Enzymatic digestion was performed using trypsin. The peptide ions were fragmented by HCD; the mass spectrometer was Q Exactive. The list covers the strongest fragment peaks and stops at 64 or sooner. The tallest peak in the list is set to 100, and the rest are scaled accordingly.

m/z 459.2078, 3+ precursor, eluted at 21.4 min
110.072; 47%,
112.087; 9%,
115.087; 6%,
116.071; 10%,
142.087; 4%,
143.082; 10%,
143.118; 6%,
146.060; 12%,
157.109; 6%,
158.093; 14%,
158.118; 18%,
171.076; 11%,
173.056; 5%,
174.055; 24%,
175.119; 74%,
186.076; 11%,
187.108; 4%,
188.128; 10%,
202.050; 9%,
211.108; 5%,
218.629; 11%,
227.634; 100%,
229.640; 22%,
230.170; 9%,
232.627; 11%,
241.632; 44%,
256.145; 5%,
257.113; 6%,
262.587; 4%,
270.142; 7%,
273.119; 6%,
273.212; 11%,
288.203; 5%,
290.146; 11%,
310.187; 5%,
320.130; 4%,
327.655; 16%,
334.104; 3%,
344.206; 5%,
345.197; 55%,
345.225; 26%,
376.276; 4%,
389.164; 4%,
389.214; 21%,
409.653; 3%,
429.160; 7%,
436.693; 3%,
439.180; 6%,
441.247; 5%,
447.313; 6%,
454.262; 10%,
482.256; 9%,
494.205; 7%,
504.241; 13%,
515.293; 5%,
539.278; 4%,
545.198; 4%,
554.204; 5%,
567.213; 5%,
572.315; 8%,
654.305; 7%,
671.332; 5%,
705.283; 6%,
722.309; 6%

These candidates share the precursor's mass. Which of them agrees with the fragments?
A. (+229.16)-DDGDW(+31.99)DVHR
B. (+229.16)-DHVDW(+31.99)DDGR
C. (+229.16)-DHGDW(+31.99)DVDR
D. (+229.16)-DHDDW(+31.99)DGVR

C, that is, (+229.16)-DHGDW(+31.99)DVDR. Per candidate, the matched b and y ions number 2 for A, 4 for B, 14 for C and 4 for D.

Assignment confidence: strong
Annotation:
* 175.119 = y1 +R
* 290.146 = y2 +D
* 389.214 = y3 +V
* 504.241 = y4 +D
* 722.309 = y5 +W(+31.99)
* 345.197 = b1 +(+229.16)-D
* 482.256 = b2 +H
* 241.632 = b2²⁺
* 539.278 = b3 +G
* 270.142 = b3²⁺
* 654.305 = b4 +D
* 327.655 = b4²⁺
* 436.693 = b5²⁺ +W(+31.99)
* 494.205 = b6²⁺ +D
* 157.109 = y1-H2O
* 158.093 = y1-NH3
* 273.119 = y2-NH3
* 705.283 = y5-NH3
* 232.627 = b2-H2O²⁺
* 454.262 = a2
* 173.056 = internal GD
* 334.104 = internal DW(+31.99)
* 110.072 = imm. H
* 112.087 = imm. R-NH3
* 230.170 = tag ion